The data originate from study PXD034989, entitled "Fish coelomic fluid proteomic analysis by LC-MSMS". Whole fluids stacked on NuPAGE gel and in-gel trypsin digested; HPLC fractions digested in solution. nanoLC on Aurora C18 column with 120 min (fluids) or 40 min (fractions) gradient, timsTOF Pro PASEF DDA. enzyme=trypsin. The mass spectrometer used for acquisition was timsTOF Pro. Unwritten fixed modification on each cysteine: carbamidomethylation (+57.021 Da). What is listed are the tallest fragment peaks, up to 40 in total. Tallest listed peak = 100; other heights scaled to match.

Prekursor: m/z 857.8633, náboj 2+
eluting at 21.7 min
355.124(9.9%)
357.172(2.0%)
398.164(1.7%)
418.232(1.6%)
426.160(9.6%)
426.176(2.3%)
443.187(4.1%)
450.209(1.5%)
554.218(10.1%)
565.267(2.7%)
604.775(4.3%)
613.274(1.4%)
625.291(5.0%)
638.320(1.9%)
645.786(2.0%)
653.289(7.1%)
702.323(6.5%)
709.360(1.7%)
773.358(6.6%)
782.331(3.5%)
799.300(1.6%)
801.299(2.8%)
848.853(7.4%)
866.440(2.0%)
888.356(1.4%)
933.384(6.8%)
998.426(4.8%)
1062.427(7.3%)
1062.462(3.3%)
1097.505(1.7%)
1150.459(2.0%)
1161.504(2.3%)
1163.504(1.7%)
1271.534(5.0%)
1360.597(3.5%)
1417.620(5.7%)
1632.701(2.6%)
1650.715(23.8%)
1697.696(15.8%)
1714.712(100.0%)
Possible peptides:
1) [Gln->pyro-Glu]-QGEGAQVECAHM[Oxidation]DGVK - 99%
Mass error: +2.0 ppm
Explained intensity: 73%
Cleavages seen: 10 of 15
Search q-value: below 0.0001
Precursor neutral mass: 1713.712 Da
Assigned peaks: {"b4": 355.124, "a5": 398.164, "y4": 418.232, "b5": 426.160, "b6": 554.218, "y5": 565.267, "a7": 625.291, "y6-64": 638.320, "b7": 653.289, "y6": 702.323, "y7-64": 709.360, "y7": 773.358, "b8": 782.331, "parent-18^2": 848.853, "y8": 933.384, "y9": 1062.427, "y10-64": 1097.505, "b11": 1150.459, "y10": 1161.504, "y11-18": 1271.534, "y12": 1360.597, "y13": 1417.620, "parent": 1714.712}